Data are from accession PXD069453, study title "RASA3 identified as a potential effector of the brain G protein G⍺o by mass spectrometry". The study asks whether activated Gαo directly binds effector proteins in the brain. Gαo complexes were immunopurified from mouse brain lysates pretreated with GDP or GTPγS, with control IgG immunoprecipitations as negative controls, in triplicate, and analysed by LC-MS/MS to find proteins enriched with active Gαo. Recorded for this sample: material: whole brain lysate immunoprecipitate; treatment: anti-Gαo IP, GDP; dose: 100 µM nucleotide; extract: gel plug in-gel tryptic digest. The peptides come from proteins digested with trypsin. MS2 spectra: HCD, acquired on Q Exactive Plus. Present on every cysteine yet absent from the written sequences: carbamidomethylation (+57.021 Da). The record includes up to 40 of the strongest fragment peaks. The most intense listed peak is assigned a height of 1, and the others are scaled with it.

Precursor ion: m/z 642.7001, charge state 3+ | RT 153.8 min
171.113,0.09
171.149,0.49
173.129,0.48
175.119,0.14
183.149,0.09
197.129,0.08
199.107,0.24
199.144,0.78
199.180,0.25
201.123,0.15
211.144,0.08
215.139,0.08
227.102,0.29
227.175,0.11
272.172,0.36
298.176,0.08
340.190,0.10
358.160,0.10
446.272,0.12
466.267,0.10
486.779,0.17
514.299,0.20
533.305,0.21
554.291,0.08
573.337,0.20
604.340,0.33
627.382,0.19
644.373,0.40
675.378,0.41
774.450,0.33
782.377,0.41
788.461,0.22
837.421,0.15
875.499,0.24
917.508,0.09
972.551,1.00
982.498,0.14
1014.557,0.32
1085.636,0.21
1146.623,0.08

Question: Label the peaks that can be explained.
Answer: 175.119 is y1 +R, 446.272 is y4 +GLT, 533.305 is y5 +S, 604.340 is y6 +A, 675.378 is y7 +A, 788.461 is y8 +I, 917.508 is y9 +E, 1014.557 is y10 +P, 215.139 is b2 +LT, 197.129 is b2-H2O, 298.176 is b3-H2O, 466.267 is b5-H2O

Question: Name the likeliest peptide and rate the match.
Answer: LTTPATLTLPEIAASGLTR
How sure: 0.99

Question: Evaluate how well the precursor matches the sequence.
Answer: The m/z should be 642.7017 in theory, so the error is -2.5 ppm.